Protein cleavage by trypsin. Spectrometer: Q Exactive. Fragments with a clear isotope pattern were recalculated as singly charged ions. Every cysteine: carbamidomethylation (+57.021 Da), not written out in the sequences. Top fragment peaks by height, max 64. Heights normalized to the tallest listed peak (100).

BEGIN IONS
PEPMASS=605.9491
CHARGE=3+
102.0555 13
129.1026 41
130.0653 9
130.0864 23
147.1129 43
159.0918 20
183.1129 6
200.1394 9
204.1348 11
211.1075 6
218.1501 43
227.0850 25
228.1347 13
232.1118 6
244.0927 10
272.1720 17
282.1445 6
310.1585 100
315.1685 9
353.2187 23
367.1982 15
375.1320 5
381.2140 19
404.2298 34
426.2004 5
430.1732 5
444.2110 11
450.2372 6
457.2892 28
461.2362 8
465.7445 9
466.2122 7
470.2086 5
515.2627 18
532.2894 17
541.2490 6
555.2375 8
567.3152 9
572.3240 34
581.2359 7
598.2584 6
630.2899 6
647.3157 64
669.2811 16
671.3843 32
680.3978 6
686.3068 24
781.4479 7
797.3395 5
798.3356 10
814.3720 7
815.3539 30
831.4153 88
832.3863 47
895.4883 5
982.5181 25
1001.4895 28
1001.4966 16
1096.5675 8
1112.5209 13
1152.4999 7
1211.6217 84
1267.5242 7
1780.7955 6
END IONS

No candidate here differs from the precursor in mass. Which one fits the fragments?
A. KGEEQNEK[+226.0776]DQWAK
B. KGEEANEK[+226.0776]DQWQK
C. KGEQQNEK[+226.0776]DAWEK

Answer A: KGEEQNEK[+226.0776]DQWAK. A count of matched b and y ions gives 10 for A, 4 for B and 3 for C.

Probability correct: 90%
Peak assignments:
- y1, 147.1129
- y2, 218.1501
- y3, 404.2298
- y4, 532.2894
- y5, 647.3157
- y6, 1001.4895
- b3, 315.1685
- b4, 444.2110
- b6, 686.3068
- b7, 815.3539
- y1-18, 129.1026
- y1-17, 130.0864
- y2-18, 200.1394
- y4-17, 515.2627
- y5-17, 630.2899
- y7-18, 1112.5209
- b4-18, 426.2004
- b5-17, 555.2375
- b6-17, 669.2811
- b7-18, 797.3395
- b8-17, 1152.4999
- b9-17, 1267.5242
- int DQW, 430.1732
- imm. E, 102.0555
- imm. W, 159.0918